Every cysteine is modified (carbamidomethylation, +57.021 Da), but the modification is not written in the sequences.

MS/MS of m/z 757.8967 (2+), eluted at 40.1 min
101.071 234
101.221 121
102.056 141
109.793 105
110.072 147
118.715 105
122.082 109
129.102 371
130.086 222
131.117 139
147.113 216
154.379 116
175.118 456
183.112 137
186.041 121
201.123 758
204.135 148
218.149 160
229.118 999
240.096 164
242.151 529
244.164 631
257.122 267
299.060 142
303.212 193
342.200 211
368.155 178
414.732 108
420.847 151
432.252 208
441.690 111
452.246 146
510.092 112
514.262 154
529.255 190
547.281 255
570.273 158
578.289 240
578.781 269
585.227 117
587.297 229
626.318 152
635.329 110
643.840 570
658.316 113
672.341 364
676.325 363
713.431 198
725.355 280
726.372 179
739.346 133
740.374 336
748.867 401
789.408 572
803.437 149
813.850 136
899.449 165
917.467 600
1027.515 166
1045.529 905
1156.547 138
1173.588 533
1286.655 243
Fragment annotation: y1 = 175.12; y2 = 303.21; y3 = 432.25; y4 = 547.28; y5 = 676.33; y6 = 789.41; y7 = 917.47; y8 = 1045.53; y9 = 1173.59; y9 2+ = 587.30; y10 = 1286.66; y10 2+ = 643.84; b2 = 229.12; b3 = 342.20; b6 = 726.37; y5-H2O = 658.32; y7-H2O = 899.45; y8-H2O = 1027.52; y8-H2O 2+ = 514.26; y9-NH3 = 1156.55; y9-H2O 2+ = 578.29; y9-NH3 2+ = 578.78; y10-NH3 2+ = 635.33; b4-H2O = 452.25; a1 = 102.06; a2 = 201.12; LQ internal = 242.15; QQ internal = 257.12; immonium Q = 101.07
Ranked matches:
1. EVLQQQIEDEKR, probability 0.99
Cleavages seen: 10 of 11; Residues whose order the peaks leave open: E1-V2

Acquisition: The sample is from Marchantia polymorpha. Conditions of this sample: run type: fraction series; material: thallus with rhizoids; pooled conditions: Tak-1, Tak-2, Mpfer-1, Mpmri-1; extract: strong cation exchange fractionation; fraction: SCX fraction 6. Proteolysis was carried out with trypsin. The fragmentation method was HCD, and the measurements were made on Q Exactive Plus.